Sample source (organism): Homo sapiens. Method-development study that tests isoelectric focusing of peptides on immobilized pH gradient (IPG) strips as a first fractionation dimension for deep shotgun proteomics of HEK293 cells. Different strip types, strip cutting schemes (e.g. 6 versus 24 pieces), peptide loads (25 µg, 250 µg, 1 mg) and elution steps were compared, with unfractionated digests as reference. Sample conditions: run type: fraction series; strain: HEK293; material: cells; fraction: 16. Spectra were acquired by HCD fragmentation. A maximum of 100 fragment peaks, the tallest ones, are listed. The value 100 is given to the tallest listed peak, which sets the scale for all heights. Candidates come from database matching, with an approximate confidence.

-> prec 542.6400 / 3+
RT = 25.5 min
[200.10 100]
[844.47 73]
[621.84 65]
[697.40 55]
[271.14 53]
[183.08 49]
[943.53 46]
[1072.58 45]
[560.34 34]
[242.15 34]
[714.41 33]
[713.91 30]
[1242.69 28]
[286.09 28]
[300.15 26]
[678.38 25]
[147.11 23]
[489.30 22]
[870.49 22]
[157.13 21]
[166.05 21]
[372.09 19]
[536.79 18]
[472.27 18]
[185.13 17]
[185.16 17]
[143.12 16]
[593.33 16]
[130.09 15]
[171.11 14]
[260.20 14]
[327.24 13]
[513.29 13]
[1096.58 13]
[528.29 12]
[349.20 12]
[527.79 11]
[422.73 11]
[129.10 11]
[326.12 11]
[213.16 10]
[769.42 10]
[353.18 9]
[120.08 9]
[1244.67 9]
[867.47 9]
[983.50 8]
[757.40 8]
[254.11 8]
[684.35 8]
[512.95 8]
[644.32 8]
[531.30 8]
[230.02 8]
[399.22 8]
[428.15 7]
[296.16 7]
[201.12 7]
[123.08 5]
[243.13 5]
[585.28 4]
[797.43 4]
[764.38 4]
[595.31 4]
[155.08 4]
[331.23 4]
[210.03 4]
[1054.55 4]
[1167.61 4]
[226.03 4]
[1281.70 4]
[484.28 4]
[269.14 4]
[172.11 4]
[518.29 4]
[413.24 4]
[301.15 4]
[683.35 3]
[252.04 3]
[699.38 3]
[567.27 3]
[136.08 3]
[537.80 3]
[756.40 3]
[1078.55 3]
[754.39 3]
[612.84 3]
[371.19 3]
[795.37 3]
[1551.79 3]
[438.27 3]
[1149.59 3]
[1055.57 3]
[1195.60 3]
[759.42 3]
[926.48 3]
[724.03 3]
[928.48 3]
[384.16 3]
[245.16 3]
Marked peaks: y1+ 147.11, y2+ 260.20, y3+ 331.23, y5+ 489.30, y6+ 560.34, y7+ 697.40, y7++ 349.20, y8+ 844.47, y8++ 422.73, y9+ 943.53, y9++ 472.27, y10+ 1072.58, y10++ 536.79, y11++ 593.33, y12+ 1242.69, y12++ 621.84, y13++ 678.38, y14++ 713.91, b2+ 200.10, b3+ 271.14, y1-H2O+ 129.10, y1-NH3+ 130.09, y10-H2O++ 527.79, y12-H2O++ 612.84, y15-NH3++ 769.42, b2-NH3+ 183.08, b3-NH3+ 254.11, a2+ 172.11, int. LG-CO 143.12, int. AL-CO 157.13, int. LG 171.11, int. AL 185.13, int. ALG 242.15, int. LE 243.13, int. GLE 300.15, int. GLEV 399.22, int. LGLE 413.24, Imm-F 120.08, y10-H2O++ isotope 528.29, y14++ isotope 714.41
Candidate: AQALGLEVFHAGTALK [near certain]
Chemical formula: C74H120N20O21 | Matched intensity: 71% | Bonds covered: 13 of 15 | Source protein: Trifunctional purine biosynthetic protein adenosine-3 (GART, P22102) | Taxon: Homo sapiens | Observed mass: 1624.898 Da